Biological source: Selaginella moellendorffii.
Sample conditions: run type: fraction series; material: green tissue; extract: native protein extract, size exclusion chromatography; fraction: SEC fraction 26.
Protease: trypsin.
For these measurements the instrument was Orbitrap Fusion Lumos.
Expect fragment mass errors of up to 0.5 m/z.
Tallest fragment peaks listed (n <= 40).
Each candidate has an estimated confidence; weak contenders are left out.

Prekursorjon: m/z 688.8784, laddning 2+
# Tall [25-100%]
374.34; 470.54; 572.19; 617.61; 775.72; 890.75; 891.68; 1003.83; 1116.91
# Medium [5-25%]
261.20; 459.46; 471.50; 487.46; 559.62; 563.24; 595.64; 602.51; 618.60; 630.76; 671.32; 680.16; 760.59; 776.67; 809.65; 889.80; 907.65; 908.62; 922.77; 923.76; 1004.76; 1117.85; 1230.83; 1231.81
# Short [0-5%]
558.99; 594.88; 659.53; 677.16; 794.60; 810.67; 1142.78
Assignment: MELIDSAFPLLK [99%]
PTMs: none | Explained intensity: 73% | Stretches of unproven order: M1-E2, S6-A7, P9-L11
Peak identities: {"261.20": "b2", "374.34": "b3", "459.46": "a4", "470.54": "y4", "471.50": "y4 13C", "487.46": "b4", "558.99": "y10 2+", "602.51": "b5", "617.61": "y5", "618.60": "y5 13C", "680.16": "p-H2O 2+", "760.59": "b7", "775.72": "y7", "776.67": "y7 13C", "890.75": "y8", "891.68": "y8 13C", "907.65": "b8", "908.62": "b8 13C", "1003.83": "y9", "1116.91": "y10", "1230.83": "b11", "1231.81": "b11 13C"}